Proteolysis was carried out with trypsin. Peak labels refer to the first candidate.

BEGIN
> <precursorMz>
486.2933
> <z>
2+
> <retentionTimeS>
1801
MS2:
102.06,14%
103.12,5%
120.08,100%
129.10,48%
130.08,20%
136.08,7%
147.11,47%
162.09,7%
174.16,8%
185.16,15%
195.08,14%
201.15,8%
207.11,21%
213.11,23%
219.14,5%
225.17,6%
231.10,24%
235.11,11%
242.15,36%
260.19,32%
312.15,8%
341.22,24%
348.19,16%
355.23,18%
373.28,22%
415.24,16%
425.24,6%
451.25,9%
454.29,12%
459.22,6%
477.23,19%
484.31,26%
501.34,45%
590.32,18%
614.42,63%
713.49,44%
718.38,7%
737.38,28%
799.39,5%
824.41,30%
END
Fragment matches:
y1 147.11
y2 260.19
y3 373.28
y4 501.34
y5 614.42
y6 713.49
y4-NH3 484.31
a1 102.06
a2 231.10
VIQ internal 341.22
IQI internal 355.23
Plausible peptides: {"EEVIQIIK": "almost certain, 99%"}
Mods: none | Chemical formula: C44H78N10O14 | Calculated mass: 970.5699 Da | Matched intensity: 41% | Backbone bonds with an ion: 6 of 7